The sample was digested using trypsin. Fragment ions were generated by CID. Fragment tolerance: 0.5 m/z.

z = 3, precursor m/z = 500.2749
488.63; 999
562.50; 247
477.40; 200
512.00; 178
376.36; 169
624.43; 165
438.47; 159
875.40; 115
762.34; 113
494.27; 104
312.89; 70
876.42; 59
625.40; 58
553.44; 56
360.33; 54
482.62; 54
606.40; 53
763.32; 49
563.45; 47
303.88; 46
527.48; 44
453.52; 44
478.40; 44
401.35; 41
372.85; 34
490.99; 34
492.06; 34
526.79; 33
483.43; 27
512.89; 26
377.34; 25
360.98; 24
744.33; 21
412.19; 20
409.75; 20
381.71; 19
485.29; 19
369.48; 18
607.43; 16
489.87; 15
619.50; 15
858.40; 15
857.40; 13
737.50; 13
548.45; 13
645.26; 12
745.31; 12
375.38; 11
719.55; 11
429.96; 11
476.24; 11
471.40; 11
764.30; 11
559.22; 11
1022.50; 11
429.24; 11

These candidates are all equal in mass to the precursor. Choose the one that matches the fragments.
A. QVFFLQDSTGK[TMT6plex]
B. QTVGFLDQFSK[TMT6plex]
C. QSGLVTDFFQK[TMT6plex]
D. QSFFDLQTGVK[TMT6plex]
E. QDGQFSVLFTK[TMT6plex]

E.

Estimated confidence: 99%
Explained peaks: 312.89 (y3 2+), 372.85 (b7-H2O 2+), 376.36 (y1), 377.34 (y1 M+1), 409.75 (y5-H2O 2+), 412.19 (b4-NH3), 438.47 (b8 2+), 477.40 (y2), 478.40 (y2 M+1), 494.27 (parent-H2O 3+), 512.00 (b9 2+), 553.44 (b10-H2O 2+), 562.50 (b10 2+), 606.40 (y3-H2O), 607.43 (y3-H2O M+1), 624.43 (y3), 625.40 (y3 M+1), 744.33 (b7-H2O), 762.34 (b7), 763.32 (b7 M+1), 875.40 (b8), 876.42 (b8 M+1), 1022.50 (b9)